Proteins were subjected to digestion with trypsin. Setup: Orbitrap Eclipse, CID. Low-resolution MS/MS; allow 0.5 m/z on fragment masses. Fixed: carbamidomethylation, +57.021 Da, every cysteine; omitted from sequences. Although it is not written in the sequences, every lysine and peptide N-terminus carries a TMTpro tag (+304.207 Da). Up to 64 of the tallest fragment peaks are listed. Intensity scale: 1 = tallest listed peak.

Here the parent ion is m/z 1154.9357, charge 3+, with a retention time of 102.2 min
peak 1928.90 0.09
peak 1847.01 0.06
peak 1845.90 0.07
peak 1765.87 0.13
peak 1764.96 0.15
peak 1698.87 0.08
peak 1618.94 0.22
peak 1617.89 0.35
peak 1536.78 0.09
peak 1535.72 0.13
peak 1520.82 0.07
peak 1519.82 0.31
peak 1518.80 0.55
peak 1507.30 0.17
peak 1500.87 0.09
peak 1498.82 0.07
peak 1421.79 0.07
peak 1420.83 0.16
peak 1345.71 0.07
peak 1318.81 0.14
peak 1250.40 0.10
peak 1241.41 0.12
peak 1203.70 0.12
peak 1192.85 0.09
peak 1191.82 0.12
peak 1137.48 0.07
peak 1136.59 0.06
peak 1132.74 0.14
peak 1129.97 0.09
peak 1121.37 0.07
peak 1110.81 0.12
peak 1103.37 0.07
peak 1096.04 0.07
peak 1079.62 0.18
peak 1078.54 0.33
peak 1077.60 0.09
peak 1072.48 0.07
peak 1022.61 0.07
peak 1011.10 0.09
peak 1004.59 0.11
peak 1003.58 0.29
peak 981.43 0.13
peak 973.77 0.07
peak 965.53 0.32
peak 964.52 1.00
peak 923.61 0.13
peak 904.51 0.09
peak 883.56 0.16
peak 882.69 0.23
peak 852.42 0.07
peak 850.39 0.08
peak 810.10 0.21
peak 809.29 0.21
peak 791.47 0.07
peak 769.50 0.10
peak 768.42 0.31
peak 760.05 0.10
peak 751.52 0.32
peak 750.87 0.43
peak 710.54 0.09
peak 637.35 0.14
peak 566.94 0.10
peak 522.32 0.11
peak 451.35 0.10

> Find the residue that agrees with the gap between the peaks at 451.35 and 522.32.
Here the gap is 70.97, a match for alanine (A) with its residue mass of 71.04.

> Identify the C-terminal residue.
Residue: lysine (K).

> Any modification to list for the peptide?
No modifications to list.

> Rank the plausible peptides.
- TTGINLVEADTVVFYDNDLNPVMDAK 99%

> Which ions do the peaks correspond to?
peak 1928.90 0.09 ?
peak 1847.01 0.06 y13+ iso1
peak 1845.90 0.07 y13+
peak 1765.87 0.13 b14+ iso1
peak 1764.96 0.15 b14+
peak 1698.87 0.08 y12+
peak 1618.94 0.22 b13+ iso1
peak 1617.89 0.35 b13+
peak 1536.78 0.09 y11+ iso1
peak 1535.72 0.13 y11+
peak 1520.82 0.07 ?
peak 1519.82 0.31 b12+ iso1
peak 1518.80 0.55 b12+
peak 1507.30 0.17 ?
peak 1500.87 0.09 b12-H2O+
peak 1498.82 0.07 ?
peak 1421.79 0.07 y10+ iso1
peak 1420.83 0.16 y10+
peak 1345.71 0.07 ?
peak 1318.81 0.14 b10+
peak 1250.40 0.10 b20++
peak 1241.41 0.12 b20-H2O++
peak 1203.70 0.12 b9+
peak 1192.85 0.09 y8+ iso1
peak 1191.82 0.12 y8+
peak 1137.48 0.07 ?
peak 1136.59 0.06 b18++
peak 1132.74 0.14 b8+
peak 1129.97 0.09 ?
peak 1121.37 0.07 ?
peak 1110.81 0.12 ?
peak 1103.37 0.07 ?
peak 1096.04 0.07 ?
peak 1079.62 0.18 y7+ iso1
peak 1078.54 0.33 y7+
peak 1077.60 0.09 ?
peak 1072.48 0.07 ?
peak 1022.61 0.07 y15++
peak 1011.10 0.09 ?
peak 1004.59 0.11 b7+ iso1
peak 1003.58 0.29 b7+
peak 981.43 0.13 ?
peak 973.77 0.07 ?
peak 965.53 0.32 y6+ iso1
peak 964.52 1.00 y6+
peak 923.61 0.13 y13++
peak 904.51 0.09 b6+
peak 883.56 0.16 ?
peak 882.69 0.23 ?
peak 852.42 0.07 ?
peak 850.39 0.08 ?
peak 810.10 0.21 ?
peak 809.29 0.21 b13++
peak 791.47 0.07 b5+
peak 769.50 0.10 y4+ iso1
peak 768.42 0.31 y4+
peak 760.05 0.10 b12++
peak 751.52 0.32 ?
peak 750.87 0.43 ?
peak 710.54 0.09 b11++
peak 637.35 0.14 y3+
peak 566.94 0.10 b8++
peak 522.32 0.11 y2+
peak 451.35 0.10 y1+

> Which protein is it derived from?
E1A-binding protein p400 (EP400, Q96L91), residues 1977 to 2002.

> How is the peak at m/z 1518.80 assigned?
The signal at m/z 1518.80 corresponds to b12+, namely the first 12 residues (TTGINLVEADTV), charge 1+.